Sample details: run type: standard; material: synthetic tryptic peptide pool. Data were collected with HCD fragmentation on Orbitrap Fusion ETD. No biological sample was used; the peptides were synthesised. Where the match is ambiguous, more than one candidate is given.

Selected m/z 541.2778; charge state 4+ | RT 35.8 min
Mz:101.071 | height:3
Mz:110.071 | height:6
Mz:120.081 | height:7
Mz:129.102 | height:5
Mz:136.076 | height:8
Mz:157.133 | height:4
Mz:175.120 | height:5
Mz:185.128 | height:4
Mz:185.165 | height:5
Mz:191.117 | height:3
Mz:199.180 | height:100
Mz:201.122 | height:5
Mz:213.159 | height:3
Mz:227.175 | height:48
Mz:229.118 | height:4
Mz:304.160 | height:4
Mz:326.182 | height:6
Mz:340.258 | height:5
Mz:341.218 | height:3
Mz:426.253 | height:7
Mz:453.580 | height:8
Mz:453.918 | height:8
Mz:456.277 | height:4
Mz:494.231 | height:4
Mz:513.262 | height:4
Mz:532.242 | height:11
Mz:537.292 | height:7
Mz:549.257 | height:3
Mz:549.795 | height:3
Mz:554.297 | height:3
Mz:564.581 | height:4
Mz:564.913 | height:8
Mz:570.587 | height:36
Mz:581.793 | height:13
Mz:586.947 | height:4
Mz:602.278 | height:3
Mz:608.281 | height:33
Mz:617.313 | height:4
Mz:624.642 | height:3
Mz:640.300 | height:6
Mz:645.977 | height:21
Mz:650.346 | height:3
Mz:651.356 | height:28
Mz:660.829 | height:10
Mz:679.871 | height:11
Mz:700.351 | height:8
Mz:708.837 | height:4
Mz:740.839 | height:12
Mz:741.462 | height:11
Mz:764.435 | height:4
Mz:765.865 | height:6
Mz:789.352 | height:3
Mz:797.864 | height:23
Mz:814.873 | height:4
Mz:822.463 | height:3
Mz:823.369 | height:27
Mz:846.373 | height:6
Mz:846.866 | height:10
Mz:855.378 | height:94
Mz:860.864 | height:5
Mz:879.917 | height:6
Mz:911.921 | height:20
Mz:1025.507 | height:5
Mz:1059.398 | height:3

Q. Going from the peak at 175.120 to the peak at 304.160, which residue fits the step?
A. Measured gap 129.040 versus residue mass 129.043: a match to glutamate (E).

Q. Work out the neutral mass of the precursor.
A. 2161.082 Da; that is (m/z − 1.00728) times 4.

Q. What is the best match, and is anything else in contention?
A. LLLIDNC(+57.02)SAHNM(+15.99)LPHLER
Posterior probability: 99%

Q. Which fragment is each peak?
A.
m/z 175.120: y1
m/z 304.160: y2
m/z 554.297: y4
m/z 651.356: y5
m/z 326.182: y5(2+)
m/z 764.435: y6
m/z 1025.507: y8
m/z 513.262: y8(2+)
m/z 581.793: y9(2+)
m/z 617.313: y10(2+)
m/z 660.829: y11(2+)
m/z 740.839: y12(2+)
m/z 494.231: y12(3+)
m/z 797.864: y13(2+)
m/z 532.242: y13(3+)
m/z 855.378: y14(2+)
m/z 570.587: y14(3+)
m/z 911.921: y15(2+)
m/z 608.281: y15(3+)
m/z 645.977: y16(3+)
m/z 227.175: b2
m/z 340.258: b3
m/z 549.795: y9-CH4SO(2+)
m/z 708.837: y12-CH4SO(2+)
m/z 765.865: y13-CH4SO(2+)
m/z 789.352: y13-NH3(2+)
m/z 823.369: y14-CH4SO(2+)
m/z 846.373: y14-H2O(2+)
m/z 846.866: y14-NH3(2+)
m/z 879.917: y15-CH4SO(2+)
m/z 199.180: a2
m/z 201.122: int ID-CO
m/z 229.118: int ID
m/z 110.071: Imm-H

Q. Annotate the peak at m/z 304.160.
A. What appears at m/z 304.160 is y2, namely the last 2 residues (ER), charge 1+.

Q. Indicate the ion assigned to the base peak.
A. m/z: 199.180 | Ion: a2 | Description: the first 2 residues (LL), charge 1+, minus CO

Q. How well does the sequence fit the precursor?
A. m/z calculated: 541.2766. Resulting error: +2.2 ppm.

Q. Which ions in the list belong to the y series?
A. y1, y2, y4, y5, y6, y8, y9, y10, y11, y12, y13, y14, y15 and y16.